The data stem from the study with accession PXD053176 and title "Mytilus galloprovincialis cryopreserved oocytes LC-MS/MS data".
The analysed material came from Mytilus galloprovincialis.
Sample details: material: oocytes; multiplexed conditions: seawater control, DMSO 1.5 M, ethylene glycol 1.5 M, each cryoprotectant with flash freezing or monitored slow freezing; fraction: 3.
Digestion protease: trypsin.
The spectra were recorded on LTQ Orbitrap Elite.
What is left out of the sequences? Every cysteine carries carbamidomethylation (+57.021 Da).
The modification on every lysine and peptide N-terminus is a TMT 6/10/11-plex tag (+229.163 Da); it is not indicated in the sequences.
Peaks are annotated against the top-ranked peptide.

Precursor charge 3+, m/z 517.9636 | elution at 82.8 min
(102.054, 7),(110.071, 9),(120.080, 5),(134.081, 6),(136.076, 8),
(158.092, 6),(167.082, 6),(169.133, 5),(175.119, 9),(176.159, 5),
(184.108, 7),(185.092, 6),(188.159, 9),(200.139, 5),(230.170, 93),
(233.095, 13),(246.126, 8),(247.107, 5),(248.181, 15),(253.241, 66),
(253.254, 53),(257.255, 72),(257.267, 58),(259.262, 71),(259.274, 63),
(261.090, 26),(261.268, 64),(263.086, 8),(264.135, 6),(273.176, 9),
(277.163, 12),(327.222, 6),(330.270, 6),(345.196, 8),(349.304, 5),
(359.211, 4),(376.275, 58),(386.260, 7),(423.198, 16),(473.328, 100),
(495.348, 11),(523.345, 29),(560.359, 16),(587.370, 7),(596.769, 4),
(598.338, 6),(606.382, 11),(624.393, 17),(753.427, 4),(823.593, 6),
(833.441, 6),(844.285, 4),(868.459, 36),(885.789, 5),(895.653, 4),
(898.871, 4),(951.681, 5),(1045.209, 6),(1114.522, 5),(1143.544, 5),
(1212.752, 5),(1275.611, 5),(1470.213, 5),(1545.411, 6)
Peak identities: 376.275 -> y1 | 473.328 -> y2 | 587.370 -> y3 | 327.222 -> b1 | 523.345 -> b3 | 624.393 -> b4 | 753.427 -> b5 | 868.459 -> b6 | 606.382 -> b4-H2O | 495.348 -> a3 | 102.054 -> immonium E | 230.170 -> intact tag
Match: PPVTEDPNPK
Match probability: 99%
Mods: only the fixed ones | Formula: C64[13C]8H116N14[15N]2O21 | Monoisotopic mass: 1550.8710 Da | Mass error: -1.3 ppm | Cleavages seen: 8 of 9 | Protein match: Adenylate kinase (MGAL_10B014075, A0A8B6GKD6) | Position in protein: 2-11 | Measured neutral mass: 1550.869 Da | Order taken from the database: P2-V3